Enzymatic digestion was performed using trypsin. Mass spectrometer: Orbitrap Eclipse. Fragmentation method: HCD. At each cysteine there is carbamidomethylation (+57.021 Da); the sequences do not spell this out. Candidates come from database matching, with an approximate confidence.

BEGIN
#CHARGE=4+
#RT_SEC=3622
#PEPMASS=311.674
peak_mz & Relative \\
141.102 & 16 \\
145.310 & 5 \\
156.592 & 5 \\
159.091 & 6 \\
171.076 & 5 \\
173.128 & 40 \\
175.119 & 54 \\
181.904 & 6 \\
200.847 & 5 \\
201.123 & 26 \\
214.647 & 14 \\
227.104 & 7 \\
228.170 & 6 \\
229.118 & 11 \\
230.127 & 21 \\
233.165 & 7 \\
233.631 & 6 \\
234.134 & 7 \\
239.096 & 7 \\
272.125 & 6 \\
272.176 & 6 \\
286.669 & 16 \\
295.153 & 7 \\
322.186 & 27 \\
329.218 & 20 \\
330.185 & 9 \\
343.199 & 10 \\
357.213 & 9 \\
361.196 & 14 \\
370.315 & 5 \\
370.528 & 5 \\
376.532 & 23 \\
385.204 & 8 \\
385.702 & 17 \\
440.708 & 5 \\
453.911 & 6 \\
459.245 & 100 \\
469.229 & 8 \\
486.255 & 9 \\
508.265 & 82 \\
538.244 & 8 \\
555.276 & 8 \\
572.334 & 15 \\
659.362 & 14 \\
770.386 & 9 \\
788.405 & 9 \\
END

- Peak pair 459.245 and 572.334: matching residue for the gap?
  Subtraction gives 113.089, which matches the residue mass of leucine or isoleucine (L/I) (113.084).

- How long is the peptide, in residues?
  The peptide is 10 residues long.

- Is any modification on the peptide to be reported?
  Nope.

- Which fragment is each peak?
  y3 at 459.245; y1 at 175.119; int SL-28 at 173.128; int SL at 201.123; y3^2 at 230.127; y6-18^2 at 385.702; y4^2 at 286.669; y4 at 572.334; y5 at 659.362; int DL at 229.118; b3 at 343.199; y6-18 at 770.386; int KDLE at 486.255; int KDL at 357.213; y6 at 788.405; y5^2 at 330.185; y2-17 at 295.153; b2 at 228.170; y2^2 at 156.592

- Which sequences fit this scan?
  VKDLESLFHR
Reliability: 99%

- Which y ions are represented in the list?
  y1, y2, y3, y4, y5 and y6.